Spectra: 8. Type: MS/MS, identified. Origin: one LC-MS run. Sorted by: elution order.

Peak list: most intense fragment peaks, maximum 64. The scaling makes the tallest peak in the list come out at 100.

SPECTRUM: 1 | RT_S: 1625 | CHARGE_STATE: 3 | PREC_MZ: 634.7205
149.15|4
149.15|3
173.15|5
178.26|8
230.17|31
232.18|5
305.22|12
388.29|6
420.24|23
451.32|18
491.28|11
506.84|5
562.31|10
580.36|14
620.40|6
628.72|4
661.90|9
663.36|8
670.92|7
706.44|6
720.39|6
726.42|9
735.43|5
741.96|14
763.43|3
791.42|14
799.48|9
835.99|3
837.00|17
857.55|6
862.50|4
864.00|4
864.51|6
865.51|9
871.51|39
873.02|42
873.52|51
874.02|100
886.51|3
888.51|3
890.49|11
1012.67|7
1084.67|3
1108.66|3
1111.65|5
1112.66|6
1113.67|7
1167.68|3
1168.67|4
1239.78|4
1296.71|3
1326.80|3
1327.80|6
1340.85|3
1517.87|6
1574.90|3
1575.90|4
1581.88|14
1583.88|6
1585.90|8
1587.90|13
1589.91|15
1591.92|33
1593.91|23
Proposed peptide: (tmtpro)-DAATGAVK(tmtpro)EK(tmtpro)
Conf.: 99%
Explained peaks: 305.22 is intact tag | 420.24 is b1 | 451.32 is y1 | 491.28 is b2 | 506.84 is y3++ | 562.31 is b3 | 580.36 is y2 | 620.40 is y6++ | 628.72 is prec-H2O+++ | 661.90 is b8++ | 663.36 is b4 | 670.92 is y7++ | 706.44 is y8++ | 720.39 is b5 | 726.42 is b9++ | 741.96 is y9++ | 763.43 is a6 | 791.42 is b6 | 862.50 is a7 | 890.49 is b7 | 1012.67 is y3 | 1340.85 is y7

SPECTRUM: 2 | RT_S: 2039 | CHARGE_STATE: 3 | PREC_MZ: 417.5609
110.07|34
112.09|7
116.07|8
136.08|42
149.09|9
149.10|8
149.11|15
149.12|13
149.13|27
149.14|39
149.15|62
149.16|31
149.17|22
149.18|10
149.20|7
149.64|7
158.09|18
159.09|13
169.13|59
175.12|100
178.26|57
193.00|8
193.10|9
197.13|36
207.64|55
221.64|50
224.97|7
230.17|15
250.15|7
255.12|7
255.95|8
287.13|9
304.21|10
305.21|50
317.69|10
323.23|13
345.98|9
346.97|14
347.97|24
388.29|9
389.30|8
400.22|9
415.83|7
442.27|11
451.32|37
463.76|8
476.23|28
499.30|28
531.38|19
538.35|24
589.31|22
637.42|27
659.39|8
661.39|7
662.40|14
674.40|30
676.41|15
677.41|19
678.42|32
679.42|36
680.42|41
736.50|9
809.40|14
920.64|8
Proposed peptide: (tmtpro)-HGYIWDR
Conf.: 90%
Explained peaks: 110.07 is imm H | 112.09 is imm R-NH3 | 136.08 is imm Y | 158.09 is y1-NH3 | 159.09 is imm W | 175.12 is y1 | 221.64 is b1++ | 250.15 is b2++ | 305.21 is intact tag | 442.27 is b1 | 476.23 is y3 | 499.30 is b2 | 589.31 is y4 | 809.40 is y6

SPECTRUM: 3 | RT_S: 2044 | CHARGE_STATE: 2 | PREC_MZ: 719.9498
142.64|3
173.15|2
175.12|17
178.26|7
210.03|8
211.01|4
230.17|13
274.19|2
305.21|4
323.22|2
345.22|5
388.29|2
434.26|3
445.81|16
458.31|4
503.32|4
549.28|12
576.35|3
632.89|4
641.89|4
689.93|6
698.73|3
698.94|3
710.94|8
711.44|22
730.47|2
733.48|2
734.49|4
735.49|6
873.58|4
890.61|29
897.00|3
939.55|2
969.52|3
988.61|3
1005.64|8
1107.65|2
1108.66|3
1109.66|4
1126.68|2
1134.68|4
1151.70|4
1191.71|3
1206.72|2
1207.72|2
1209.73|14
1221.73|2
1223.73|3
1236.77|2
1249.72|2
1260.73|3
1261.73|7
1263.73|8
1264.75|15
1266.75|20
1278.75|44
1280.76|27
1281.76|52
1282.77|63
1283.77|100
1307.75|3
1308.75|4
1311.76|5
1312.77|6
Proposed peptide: (tmtpro)-EDK(tmtpro)LGIR
Conf.: 99%
Explained peaks: 175.12 is y1 | 305.21 is intact tag | 345.22 is y3 | 434.26 is b1 | 445.81 is y5++ | 458.31 is y4 | 503.32 is y6++ | 549.28 is b2 | 576.35 is b5++ | 632.89 is b6++ | 710.94 is prec-H2O++ | 711.44 is prec-NH3++ | 873.58 is y5-NH3 | 890.61 is y5 | 988.61 is y6-NH3 | 1005.64 is y6 | 1151.70 is b5

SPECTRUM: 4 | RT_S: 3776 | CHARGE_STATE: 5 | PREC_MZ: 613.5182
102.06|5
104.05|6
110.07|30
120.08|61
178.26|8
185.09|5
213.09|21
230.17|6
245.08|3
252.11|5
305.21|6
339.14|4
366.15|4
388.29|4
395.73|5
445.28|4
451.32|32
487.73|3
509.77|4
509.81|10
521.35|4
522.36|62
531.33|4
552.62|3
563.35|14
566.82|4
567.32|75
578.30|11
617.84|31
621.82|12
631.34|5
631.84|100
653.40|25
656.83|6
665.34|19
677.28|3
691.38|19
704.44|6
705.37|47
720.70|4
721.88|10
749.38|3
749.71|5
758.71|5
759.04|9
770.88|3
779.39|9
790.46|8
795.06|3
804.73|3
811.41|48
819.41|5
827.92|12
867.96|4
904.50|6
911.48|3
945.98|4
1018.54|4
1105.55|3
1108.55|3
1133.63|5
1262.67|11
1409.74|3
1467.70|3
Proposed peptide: (tmtpro)-LRFPAEDEFPDLSSHNNHMAK(tmtpro)
Conf.: 99%
Explained peaks: 102.06 is imm E | 104.05 is imm M | 110.07 is imm H | 120.08 is imm F | 185.09 is internal PD-CO | 213.09 is internal PD | 245.08 is internal ED | 252.11 is internal HN | 305.21 is intact tag | 339.14 is internal SHN | 366.15 is internal HNN | 395.73 is y4++ | 445.28 is b5++ | 451.32 is y1 | 509.77 is y6++ | 509.81 is b6++ | 522.36 is y2 | 567.32 is b7++ | 578.30 is y7++ | 621.82 is y8++ | 631.84 is b8++ | 653.40 is y3 | 656.83 is y9-NH3++ | 665.34 is y9++ | 704.44 is b3-NH3 | 705.37 is b9++ | 720.70 is b16+++ | 721.88 is y10++ | 758.71 is b17+++ | 759.04 is b17+++ M+1 | 770.88 is y11-NH3++ | 779.39 is y11++ | 790.46 is y4 | 811.41 is b11++ | 819.41 is y12-NH3++ | 827.92 is y12++ | 867.96 is b12++ | 904.50 is y5 | 911.48 is b13++ | 945.98 is b14-H2O++ | 1018.54 is y6 | 1133.63 is b7 | 1262.67 is b8 | 1409.74 is b9

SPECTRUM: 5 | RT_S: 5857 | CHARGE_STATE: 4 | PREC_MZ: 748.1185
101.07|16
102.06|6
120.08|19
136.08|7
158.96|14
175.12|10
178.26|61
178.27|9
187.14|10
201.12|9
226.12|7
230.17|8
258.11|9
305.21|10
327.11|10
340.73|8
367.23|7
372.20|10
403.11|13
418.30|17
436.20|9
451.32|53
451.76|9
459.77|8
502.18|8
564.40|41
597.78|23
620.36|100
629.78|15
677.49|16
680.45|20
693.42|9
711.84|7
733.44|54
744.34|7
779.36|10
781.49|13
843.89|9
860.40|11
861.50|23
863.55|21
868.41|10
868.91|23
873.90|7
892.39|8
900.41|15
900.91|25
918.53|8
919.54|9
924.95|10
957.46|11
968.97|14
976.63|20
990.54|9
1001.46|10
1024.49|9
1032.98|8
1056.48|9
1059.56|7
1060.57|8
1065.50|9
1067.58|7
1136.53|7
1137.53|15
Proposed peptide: (tmtpro)-LSDLQESINQALDHVRDAEDM(ox)NR
Conf.: 90%
Explained peaks: 101.07 is imm Q | 102.06 is imm E | 175.12 is y1 | 305.21 is intact tag | 372.20 is y3-CH4SO | 418.30 is b1 | 436.20 is y3 | 597.78 is y10-CH4SO++ | 620.36 is b3 | 629.78 is y10++ | 733.44 is b4 | 779.36 is y13++ | 861.50 is b5 | 868.41 is y15-CH4SO++ | 900.41 is y15++ | 900.91 is y15++ M+1 | 990.54 is b6 | 1056.48 is y18-NH3++ | 1059.56 is b7-H2O | 1060.57 is b7-H2O M+1

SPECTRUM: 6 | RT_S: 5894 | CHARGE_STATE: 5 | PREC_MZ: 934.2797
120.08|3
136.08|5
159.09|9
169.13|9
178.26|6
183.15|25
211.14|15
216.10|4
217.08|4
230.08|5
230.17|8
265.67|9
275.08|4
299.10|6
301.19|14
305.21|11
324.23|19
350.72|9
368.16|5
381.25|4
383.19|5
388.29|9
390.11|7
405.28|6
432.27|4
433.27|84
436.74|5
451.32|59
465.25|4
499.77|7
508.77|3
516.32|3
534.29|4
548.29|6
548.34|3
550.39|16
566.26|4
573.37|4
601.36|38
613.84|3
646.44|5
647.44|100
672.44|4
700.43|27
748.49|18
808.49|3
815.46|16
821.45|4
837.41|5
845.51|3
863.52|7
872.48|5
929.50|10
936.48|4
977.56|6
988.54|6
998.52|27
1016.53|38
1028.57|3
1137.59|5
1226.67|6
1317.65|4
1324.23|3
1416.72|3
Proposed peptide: (tmtpro)-QPAVDGGSPILGYFIDK(tmtpro)C(cam)EVGTDTWSQC(cam)NDTPVK(tmtpro)
Conf.: 90%
Explained peaks: 120.08 is imm F | 136.08 is imm Y | 159.09 is imm W | 183.15 is internal PI-CO | 211.14 is internal PI | 216.10 is internal SQ | 217.08 is internal TD | 230.08 is internal ND | 275.08 is internal C(cam)N | 305.21 is intact tag | 324.23 is y3++ | 368.16 is internal GYF | 381.25 is internal PILG | 383.19 is internal PAVD | 390.11 is internal C(cam)ND | 405.28 is a1 | 433.27 is b1 | 451.32 is y1 | 548.34 is internal DK(tmtpro) | 550.39 is y2 | 573.37 is a3 | 601.36 is b3 | 647.44 is y3 | 672.44 is a4 | 700.43 is b4 | 748.49 is y4 | 808.49 is internal FIDK(tmtpro) | 815.46 is b5 | 821.45 is internal IDK(tmtpro)C(cam) | 837.41 is internal DK(tmtpro)C(cam)E | 845.51 is y5-H2O | 863.52 is y5 | 872.48 is b6 | 929.50 is b7 | 977.56 is y6 | 988.54 is a8 | 998.52 is b8-H2O | 1016.53 is b8 | 1137.59 is y7 | 1226.67 is b10

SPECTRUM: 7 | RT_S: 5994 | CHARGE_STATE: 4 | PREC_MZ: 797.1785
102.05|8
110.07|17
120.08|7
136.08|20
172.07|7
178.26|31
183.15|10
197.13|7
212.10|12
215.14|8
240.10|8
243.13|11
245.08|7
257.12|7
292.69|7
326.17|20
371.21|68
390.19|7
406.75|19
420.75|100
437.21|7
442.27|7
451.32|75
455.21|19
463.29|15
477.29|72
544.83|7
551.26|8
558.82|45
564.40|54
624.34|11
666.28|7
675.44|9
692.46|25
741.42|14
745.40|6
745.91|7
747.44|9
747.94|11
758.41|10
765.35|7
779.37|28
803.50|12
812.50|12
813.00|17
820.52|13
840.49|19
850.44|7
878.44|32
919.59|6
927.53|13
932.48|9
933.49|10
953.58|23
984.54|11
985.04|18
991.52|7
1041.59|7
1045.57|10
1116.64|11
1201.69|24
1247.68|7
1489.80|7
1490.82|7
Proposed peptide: (tmtpro)-HGLEVIYMIEPIDEYC(cam)VQQLK(tmtpro)
Conf.: 99%
Explained peaks: 102.05 is imm E | 110.07 is imm H | 136.08 is imm Y | 215.14 is internal LE-CO | 243.13 is internal LE | 245.08 is internal DE | 257.12 is internal QQ | 326.17 is internal PID | 371.21 is b4++ | 420.75 is b5++ | 442.27 is b1 | 451.32 is y1 | 455.21 is internal EPID | 477.29 is b6++ | 558.82 is b7++ | 564.40 is y2 | 624.34 is b8++ | 675.44 is y3-NH3 | 692.46 is y3 | 741.42 is b4 | 745.40 is b10++ | 745.91 is b10++ M+1 | 803.50 is y4-NH3 | 812.50 is a5 | 820.52 is y4 | 840.49 is b5 | 919.59 is y5 | 953.58 is b6 | 1116.64 is b7 | 1247.68 is b8 | 1489.80 is b10

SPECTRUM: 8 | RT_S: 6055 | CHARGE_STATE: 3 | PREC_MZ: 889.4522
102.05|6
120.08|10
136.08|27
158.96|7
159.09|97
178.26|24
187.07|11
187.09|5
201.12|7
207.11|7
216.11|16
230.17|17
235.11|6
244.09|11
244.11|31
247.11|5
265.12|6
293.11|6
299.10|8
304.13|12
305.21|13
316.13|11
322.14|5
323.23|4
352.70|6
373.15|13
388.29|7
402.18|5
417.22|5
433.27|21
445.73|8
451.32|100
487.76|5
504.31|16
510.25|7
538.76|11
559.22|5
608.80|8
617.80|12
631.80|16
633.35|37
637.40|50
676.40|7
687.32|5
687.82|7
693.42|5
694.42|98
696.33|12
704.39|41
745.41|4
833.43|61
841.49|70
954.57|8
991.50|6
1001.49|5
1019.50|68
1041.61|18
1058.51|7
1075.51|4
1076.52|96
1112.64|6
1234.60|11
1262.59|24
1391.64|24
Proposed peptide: (tmtpro)-QAEAEGEGWEYASLFGWK(tmtpro)
Conf.: 99%
Explained peaks: 102.05 is imm E | 120.08 is imm F | 136.08 is imm Y | 159.09 is imm W | 187.07 is internal EG | 201.12 is internal SL | 207.11 is internal YA-CO | 216.11 is internal GW-CO | 235.11 is internal YA | 244.09 is internal GEG | 244.11 is internal GW | 265.12 is internal EY-CO | 293.11 is internal EY | 304.13 is internal YAS-H2O | 305.21 is intact tag | 316.13 is internal WE | 322.14 is internal YAS | 373.15 is internal EGW | 433.27 is b1 | 451.32 is y1 | 504.31 is b2 | 633.35 is b3 | 637.40 is y2 | 676.40 is a4 | 694.42 is y3 | 704.39 is b4 | 833.43 is b5 | 841.49 is y4 | 954.57 is y5 | 991.50 is a7 | 1001.49 is b7-H2O | 1019.50 is b7 | 1041.61 is y6 | 1058.51 is b8-H2O | 1076.52 is b8 | 1112.64 is y7 | 1234.60 is a9 | 1262.59 is b9 | 1391.64 is b10

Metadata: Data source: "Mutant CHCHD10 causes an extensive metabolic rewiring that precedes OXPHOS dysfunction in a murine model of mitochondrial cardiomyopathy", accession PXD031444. The analysed material came from Mus musculus. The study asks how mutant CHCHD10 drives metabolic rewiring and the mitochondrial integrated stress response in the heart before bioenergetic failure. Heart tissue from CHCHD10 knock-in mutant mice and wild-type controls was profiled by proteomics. Recorded for this sample: material: heart. Enzyme used for proteolysis: trypsin. Fragmentation: HCD; instrument: Orbitrap Fusion Lumos.